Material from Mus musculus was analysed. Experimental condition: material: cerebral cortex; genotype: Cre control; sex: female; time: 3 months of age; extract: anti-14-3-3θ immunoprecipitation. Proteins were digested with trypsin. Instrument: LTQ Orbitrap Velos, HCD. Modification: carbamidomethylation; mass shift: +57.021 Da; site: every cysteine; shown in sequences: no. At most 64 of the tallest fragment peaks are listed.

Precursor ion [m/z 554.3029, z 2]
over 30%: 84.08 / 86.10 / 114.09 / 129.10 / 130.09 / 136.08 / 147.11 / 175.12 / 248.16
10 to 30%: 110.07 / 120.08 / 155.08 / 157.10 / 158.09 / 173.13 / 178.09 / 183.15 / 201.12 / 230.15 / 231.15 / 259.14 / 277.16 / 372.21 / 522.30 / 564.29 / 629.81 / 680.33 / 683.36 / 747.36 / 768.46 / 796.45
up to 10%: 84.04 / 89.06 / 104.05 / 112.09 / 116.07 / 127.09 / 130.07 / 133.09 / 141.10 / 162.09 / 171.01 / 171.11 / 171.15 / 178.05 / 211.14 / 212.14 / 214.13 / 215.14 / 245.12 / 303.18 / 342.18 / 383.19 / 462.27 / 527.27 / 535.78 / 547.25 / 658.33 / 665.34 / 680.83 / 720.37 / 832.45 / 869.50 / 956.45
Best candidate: GRWM(ox)LSLTK (98%)
Mods: oxidation on M4
Elemental formula: C49H82N14O13S
Error: +0.5 ppm
Cleavages seen: 5 of 8
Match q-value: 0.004
Organism: Mus musculus
Measured neutral mass: 1106.591 Da
Order not shown by the fragments: G1-R2, W3-M4, L5-S6
Assigned peaks: 147.11 [y1], 248.16 [y2], 214.13 [b2], 547.25 [b4], 747.36 [b6], 129.10 [y1-H2O], 130.09 [y1-NH3], 230.15 [y2-H2O], 683.36 [b6-CH4SO], 372.21 [a3], 522.30 [p-CH4SO 2+], 84.08 [Imm-K-NH3], 86.10 [Imm-L/I], 104.05 [Imm-M], 112.09 [Imm-R-NH3]